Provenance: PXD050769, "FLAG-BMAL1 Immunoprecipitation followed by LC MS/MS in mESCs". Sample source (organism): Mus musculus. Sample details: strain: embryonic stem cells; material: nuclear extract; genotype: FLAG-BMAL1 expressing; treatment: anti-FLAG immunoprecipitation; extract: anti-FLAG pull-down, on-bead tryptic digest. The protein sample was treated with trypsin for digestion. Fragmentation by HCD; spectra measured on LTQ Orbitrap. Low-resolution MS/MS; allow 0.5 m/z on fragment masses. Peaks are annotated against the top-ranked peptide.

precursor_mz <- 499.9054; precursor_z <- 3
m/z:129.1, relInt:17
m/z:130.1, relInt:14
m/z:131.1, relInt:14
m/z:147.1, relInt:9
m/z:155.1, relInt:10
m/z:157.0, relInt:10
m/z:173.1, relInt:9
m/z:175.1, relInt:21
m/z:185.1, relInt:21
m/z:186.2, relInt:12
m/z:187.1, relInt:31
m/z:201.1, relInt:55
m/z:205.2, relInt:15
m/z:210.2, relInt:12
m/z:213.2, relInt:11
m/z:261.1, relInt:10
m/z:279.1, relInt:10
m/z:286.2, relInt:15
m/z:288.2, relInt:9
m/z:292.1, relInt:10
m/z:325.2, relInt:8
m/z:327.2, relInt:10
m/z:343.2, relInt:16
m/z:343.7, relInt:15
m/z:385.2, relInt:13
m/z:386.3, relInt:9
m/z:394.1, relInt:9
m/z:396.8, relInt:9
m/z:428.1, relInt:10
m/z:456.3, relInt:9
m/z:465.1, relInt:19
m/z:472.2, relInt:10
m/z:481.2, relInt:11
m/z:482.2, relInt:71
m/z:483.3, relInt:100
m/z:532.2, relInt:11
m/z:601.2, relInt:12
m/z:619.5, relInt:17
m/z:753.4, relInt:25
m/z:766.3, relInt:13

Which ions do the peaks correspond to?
{"a1 or y1-18": 129.1, "y1": 147.1, "y2": 261.1, "b3": 385.2, "b8^2": 482.2, "y8^2": 483.3, "b4": 532.2, "b5-18": 601.2, "b10^2 or b5": 619.5, "y6": 766.3}

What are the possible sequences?
RIDM[Oxidation]SLDDFQNK [0.99]

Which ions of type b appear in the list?
b3, b4 and b8.

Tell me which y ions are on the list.
y1, y2, y6 and y8.

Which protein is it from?
BCLAF1 and THRAP3 family member 3 (Bclaf3, A2AG58), residues 537 to 548.